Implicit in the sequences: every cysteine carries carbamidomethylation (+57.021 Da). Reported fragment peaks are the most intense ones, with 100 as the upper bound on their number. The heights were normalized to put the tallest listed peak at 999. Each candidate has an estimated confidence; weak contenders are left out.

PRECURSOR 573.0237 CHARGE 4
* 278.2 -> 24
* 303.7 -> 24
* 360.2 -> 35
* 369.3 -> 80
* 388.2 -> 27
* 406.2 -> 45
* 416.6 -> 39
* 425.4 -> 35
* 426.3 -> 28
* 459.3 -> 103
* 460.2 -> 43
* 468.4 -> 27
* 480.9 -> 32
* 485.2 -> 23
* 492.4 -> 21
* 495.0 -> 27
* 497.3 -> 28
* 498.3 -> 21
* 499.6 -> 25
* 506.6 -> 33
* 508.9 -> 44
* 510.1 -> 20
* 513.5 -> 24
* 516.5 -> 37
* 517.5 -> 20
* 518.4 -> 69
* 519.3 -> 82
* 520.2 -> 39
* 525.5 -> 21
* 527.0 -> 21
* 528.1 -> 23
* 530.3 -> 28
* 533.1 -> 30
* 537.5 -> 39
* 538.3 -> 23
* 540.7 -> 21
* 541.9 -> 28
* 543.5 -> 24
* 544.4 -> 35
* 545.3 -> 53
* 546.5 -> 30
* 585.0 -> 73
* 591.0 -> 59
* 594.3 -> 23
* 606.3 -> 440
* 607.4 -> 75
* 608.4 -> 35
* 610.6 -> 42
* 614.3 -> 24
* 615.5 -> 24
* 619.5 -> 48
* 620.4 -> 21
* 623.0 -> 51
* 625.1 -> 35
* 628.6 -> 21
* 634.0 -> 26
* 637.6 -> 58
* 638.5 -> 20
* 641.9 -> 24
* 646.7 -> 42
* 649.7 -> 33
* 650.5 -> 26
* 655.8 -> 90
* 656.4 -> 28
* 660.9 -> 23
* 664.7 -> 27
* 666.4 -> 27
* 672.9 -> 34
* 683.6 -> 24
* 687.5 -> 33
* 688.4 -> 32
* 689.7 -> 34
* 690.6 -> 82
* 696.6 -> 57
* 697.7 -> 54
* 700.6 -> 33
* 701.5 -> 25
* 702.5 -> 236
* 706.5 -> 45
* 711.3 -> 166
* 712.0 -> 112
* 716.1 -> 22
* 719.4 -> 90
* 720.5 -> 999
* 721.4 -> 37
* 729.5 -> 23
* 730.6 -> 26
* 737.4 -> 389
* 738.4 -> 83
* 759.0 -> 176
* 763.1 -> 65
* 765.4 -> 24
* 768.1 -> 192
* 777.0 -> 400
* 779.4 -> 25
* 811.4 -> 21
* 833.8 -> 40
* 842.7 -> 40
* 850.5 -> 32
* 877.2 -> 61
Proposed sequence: TTTNDLTHAPEEEIMSLQMK [near certain, 99%]
Mods: none; Elemental formula: C95H157N25O36S2; Monoisotopic mass: 2288.0664 Da; Matched intensity: 48%; Cleavages seen: 7 of 19; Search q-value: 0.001; Observed mass: 2288.066 Da
Labelled peaks:
m/z 278.2: y2
m/z 406.2: y3
m/z 519.3: y4
m/z 606.3: y5
m/z 737.4: y6
m/z 850.5: y7
m/z 655.8: b12(2+)
m/z 720.5: b13(2+)
m/z 777.0: b14(2+)
m/z 711.3: b13-H2O(2+)
m/z 768.1: b14-H2O(2+)
m/z 719.4: y6-H2O or a7
m/z 607.4: y5 iso1
m/z 738.4: y6 iso1

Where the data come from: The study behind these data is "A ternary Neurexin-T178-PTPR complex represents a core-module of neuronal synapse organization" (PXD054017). The study covers Mus musculus and Rattus norvegicus. Sample details: material: brain membrane fraction; genotype: HA-NLGN1 knock-in; treatment: affinity purification with anti-HA-NLGN1; method: Orbitrap Elite, CID top10. The enzyme used for digestion was trypsin. Fragment m/z values are accurate only to about 0.5.